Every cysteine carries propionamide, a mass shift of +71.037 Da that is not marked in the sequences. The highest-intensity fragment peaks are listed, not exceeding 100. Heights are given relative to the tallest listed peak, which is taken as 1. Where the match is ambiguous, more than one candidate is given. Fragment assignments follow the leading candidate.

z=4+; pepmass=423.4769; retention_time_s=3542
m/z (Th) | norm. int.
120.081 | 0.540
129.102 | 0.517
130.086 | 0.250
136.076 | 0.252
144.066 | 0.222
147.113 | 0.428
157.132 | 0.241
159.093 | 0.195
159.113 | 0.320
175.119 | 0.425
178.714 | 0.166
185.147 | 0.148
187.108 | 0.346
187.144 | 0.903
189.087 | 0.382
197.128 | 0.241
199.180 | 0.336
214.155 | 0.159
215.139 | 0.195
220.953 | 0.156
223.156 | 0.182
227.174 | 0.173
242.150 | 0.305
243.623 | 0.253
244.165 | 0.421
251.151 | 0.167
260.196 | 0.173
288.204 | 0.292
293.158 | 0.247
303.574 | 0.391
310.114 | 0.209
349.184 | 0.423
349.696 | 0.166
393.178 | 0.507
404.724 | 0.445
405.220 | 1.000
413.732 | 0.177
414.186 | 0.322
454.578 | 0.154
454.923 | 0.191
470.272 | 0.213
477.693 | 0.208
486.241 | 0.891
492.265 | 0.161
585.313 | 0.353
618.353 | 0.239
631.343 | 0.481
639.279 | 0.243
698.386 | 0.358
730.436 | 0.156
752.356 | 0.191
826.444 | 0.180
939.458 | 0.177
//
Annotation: y1 = 175.12, y3 = 349.18, y4 = 486.24, y4++ = 243.62, y5 = 585.31, y5++ = 293.16, y6 = 698.39, y6++ = 349.70, y7 = 826.44, y7++ = 413.73, y8++ = 470.27, y12+++ = 454.58, b6 = 639.28, b7 = 752.36, y7-H2O++ = 404.72, y7-NH3++ = 405.22, a2 = 189.09, internal-HGD = 310.11
Peptide: DTLHGDIIQLVHSSR (0.99)
Modified residues: none; Chemical formula: C72H119N23O24; Error: -0.8 ppm; Explained intensity: 38%; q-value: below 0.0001; Observed mass: 1689.878 Da; Residues whose order the peaks leave open: D1-L3, H4-D6

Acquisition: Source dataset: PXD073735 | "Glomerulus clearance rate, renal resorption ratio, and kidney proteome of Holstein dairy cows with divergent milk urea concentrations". The biological material was derived from Bos taurus. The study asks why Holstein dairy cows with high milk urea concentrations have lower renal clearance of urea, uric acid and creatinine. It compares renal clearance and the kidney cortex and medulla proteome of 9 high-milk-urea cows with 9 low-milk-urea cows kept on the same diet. The sample: strain: German Holstein; material: kidney cortex and medulla; medium: total mixed ration, 15% crude protein. Enzymatic digestion was performed using trypsin. Tandem mass spectra were obtained on Q Exactive HF.